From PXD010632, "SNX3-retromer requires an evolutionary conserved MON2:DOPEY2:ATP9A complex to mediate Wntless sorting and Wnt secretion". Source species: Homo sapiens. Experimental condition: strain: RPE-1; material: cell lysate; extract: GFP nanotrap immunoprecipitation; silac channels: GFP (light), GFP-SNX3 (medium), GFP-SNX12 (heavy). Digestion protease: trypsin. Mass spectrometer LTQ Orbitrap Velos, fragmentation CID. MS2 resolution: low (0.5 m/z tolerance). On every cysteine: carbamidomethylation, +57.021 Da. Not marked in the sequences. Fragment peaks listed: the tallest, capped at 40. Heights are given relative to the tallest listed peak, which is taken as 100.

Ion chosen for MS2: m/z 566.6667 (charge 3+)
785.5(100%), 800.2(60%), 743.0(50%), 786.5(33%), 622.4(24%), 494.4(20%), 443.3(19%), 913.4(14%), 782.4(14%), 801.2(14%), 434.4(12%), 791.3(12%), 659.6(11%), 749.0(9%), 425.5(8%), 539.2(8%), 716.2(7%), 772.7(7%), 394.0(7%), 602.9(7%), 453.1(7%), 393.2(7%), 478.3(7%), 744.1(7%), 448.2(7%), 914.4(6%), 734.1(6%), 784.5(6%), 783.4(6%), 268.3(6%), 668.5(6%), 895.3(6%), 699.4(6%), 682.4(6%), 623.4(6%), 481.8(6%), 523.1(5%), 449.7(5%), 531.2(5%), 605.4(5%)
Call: VNSK[Label:13C(6)15N(2)]FDTIYQILLK[Label:13C(6)15N(2)] (confident, 99%)
PTMs: a heavy SILAC label on K4 and a heavy SILAC label on K14
Molecular formula: C67[13C]12H128N14[15N]4O22
Theoretical neutral mass: 1696.9735 Da
Mass error: +2.8 ppm
Intensity explained: 71%
Cleavages seen: 9 of 13
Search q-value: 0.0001
Protein's organism: Homo sapiens
Stretches of unproven order: S3-T7
Matched peaks: 268.3 [y2], 393.2 [y6(2+)], 448.2 [b8-18(2+)], 449.7 [y7(2+)], 494.4 [y4], 539.2 [b9(2+)], 602.9 [b10(2+)], 605.4 [y5-17], 622.4 [y5], 623.4 [y5 13C], 659.6 [b11(2+)], 682.4 [b6-17], 743.0 [y12(2+)], 772.7 [b13(2+)], 782.4 [b7-18], 785.5 [y6], 786.5 [y6 13C], 800.2 [y13(2+)], 913.4 [b8], 914.4 [b8 13C]